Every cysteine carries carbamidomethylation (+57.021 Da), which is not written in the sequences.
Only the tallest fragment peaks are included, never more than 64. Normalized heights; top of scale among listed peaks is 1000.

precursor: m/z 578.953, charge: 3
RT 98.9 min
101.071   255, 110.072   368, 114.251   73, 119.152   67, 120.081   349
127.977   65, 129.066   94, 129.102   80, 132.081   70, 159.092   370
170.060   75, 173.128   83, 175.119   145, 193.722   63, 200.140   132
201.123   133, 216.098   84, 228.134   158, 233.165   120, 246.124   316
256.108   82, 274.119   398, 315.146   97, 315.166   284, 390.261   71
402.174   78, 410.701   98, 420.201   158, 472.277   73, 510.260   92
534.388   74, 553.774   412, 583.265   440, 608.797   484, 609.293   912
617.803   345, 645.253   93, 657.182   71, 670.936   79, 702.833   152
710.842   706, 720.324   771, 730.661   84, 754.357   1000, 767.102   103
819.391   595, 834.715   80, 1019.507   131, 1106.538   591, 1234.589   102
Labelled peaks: 175.119 -> y1, 420.201 -> y3, 583.265 -> y4, 720.324 -> y5, 819.391 -> y6, 1019.507 -> y8, 510.260 -> y8++, 1106.538 -> y9, 553.774 -> y9++, 1234.589 -> y10, 617.803 -> y10++, 710.842 -> y11++, 754.357 -> y12++, 228.134 -> b3, 315.166 -> b4, 608.797 -> y10-H2O++, 609.293 -> y10-NH3++, 200.140 -> a3, 173.128 -> int. IS-CO, 201.123 -> int. IS, 216.098 -> int. QS, 246.124 -> int. SW-CO, 256.108 -> int. SW-H2O, 274.119 -> int. SW, 315.146 -> int. WQ, 402.174 -> int. SWQ, 101.071 -> imm. Q, 110.072 -> imm. H, 159.092 -> imm. W
Proposed peptide: GGISWQSSIVHYMNR
How sure: firm, 99%
Modifications: none | Chemical formula: C76H115N23O22S | Calculated mass: 1733.8308 Da | Matched intensity: 83% | Taxon: Homo sapiens

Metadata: The sample analysed here came from Homo sapiens. Sample conditions: strain: U2OS; material: cells; method: Q Exactive HF. Protein cleavage by trypsin. Acquired with HCD fragmentation.